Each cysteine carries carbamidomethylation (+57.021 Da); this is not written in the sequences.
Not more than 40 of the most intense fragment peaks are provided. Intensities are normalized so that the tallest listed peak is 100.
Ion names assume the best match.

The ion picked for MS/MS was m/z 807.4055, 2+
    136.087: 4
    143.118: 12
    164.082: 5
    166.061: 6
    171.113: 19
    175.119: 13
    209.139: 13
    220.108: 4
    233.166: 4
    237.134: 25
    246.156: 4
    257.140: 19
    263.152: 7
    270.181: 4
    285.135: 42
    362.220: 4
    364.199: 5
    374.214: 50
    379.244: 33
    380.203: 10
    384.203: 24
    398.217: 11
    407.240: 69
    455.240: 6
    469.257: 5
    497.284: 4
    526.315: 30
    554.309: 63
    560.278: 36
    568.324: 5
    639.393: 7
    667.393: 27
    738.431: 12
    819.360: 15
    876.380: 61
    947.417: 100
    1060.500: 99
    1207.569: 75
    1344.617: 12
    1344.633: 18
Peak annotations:
175.12: y1
246.16: y2
374.21: y3
560.28: y5
819.36: y8
876.38: y9
947.42: y10
1060.50: y11
1207.57: y12
1344.63: y13
171.11: b2
270.18: b3
407.24: b4
554.31: b5
667.39: b6
738.43: b7
143.12: a2
379.24: a4
526.32: a5
639.39: a6
209.14: internal VH-CO
237.13: internal VH
257.14: internal HF-CO
285.14: internal HF
384.20: internal VHF
398.22: internal HFI
469.26: internal HFIA
497.28: internal VHFI
Match: AVVHFIAGGSDADQAR
Confidence in the match: 99%
Modifications: none; Precursor mass error: +0.4 ppm; Backbone bonds with an ion: 11 of 15; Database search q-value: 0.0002; Protein: Luciferase-like domain-containing protein (BJF96_g5034, A0A2J8CJR5); Observed mass: 1612.796 Da; Residues the ladder does not order: A1-V2, G9-D11, A12-D13

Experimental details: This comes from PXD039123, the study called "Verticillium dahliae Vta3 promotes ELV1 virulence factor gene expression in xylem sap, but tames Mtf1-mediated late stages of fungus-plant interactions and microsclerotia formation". Sample source (organism): Verticillium dahliae JR2. Conditions of this sample: strain: JR2; material: mycelium; medium: potato dextrose medium; time: 5 days growth; extract: GFP-Trap pull-down eluate. Peptides were generated by digestion with trypsin. Instrument: Q Exactive HF. Note that fragments of known charge are reported as if singly charged.